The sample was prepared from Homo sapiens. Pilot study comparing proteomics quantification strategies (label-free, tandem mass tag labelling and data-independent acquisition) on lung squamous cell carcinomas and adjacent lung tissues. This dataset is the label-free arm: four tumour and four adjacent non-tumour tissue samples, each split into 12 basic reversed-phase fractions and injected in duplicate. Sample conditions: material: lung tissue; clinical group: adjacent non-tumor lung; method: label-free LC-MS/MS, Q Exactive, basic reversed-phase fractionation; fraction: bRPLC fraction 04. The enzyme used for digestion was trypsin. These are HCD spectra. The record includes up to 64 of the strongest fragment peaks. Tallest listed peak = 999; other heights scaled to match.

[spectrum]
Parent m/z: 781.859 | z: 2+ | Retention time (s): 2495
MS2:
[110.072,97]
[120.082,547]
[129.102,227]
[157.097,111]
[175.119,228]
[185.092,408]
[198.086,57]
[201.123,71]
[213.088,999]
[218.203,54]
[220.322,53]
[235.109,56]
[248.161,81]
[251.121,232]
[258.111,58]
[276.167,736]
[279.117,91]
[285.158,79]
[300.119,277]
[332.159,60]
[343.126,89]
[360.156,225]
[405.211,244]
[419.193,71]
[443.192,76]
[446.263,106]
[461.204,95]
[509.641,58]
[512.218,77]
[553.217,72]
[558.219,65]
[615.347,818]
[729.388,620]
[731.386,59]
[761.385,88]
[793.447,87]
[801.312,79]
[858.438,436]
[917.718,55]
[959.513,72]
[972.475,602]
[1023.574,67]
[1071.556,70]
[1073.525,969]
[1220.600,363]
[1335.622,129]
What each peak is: 175.12 is y1; 276.17 is y2; 405.21 is y3; 615.35 is y5; 729.39 is y6; 858.44 is y7; 972.48 is y8; 1073.53 is y9; 1220.60 is y10; 1335.62 is y11; 343.13 is b3; 185.09 is int. PD-28; 213.09 is int. PD; 360.16 is int. PDF; 461.20 is int. PDFT; 120.08 is F immonium
Proposed peptide: [Carbamyl]-SPDFTNENPLETR [99%]
PTMs: carbamylation on the N-terminus
Chemical formula: C65H99N19O26
Backbone bonds with an ion: 10 of 12
Taxon: Homo sapiens
Measured neutral mass: 1561.703 Da